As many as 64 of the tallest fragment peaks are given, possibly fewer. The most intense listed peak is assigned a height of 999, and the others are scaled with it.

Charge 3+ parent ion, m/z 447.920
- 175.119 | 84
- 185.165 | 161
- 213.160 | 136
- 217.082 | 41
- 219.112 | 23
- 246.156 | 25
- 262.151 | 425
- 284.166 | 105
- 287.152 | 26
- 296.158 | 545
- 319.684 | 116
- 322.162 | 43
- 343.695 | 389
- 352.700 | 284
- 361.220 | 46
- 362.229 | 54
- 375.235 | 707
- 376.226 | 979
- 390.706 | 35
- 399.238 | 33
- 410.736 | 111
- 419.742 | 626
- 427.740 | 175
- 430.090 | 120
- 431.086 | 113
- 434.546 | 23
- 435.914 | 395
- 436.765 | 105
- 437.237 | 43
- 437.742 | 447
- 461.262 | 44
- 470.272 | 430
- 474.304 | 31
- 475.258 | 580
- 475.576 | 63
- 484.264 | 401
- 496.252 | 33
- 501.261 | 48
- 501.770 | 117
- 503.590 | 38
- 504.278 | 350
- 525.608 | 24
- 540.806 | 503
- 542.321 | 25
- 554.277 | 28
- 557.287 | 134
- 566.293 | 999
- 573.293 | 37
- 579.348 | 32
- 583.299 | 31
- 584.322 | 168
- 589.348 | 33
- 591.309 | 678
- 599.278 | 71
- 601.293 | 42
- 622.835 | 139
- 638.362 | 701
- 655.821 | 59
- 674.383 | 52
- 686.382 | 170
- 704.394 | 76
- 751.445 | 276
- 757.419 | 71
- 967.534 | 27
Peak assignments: {"175.119": "y1 +R", "262.151": "y2 +S", "375.235": "y3 +L", "504.278": "y4 +E", "591.309": "y5 +S", "296.158": "y5²⁺", "704.394": "y6 +L", "352.700": "y6²⁺", "399.238": "b3 +RLE", "470.272": "b4 +A", "284.166": "b5²⁺ +P", "638.362": "b6 +A", "319.684": "b6²⁺", "751.445": "b7 +L", "376.226": "b7²⁺", "419.742": "b8²⁺ +S", "484.264": "b9²⁺ +E", "540.806": "b10²⁺ +L", "584.322": "b11²⁺ +S", "287.152": "y5-H2O²⁺", "686.382": "y6-H2O", "343.695": "y6-H2O²⁺", "757.419": "y7-H2O", "427.740": "y8-H2O²⁺", "410.736": "b8-H2O²⁺", "475.258": "b9-H2O²⁺", "217.082": "internal SE"}
First choice: RLEAPALSELSR 99%
PTMs: none; Monoisotopic mass: 1340.7412 Da; Matched intensity: 70%; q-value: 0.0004; Measured neutral mass: 1340.738 Da; Order not fixed by the main ion series: R1-E3

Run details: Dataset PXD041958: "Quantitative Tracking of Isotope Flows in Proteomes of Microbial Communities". Conditions of this sample: organism: acid mine drainage microbial community; material: biofilm; time: time point 0; setting: laboratory bioreactor, 40 °C, aerobic. Protein cleavage by trypsin. Acquisition: CID on LTQ Orbitrap Velos.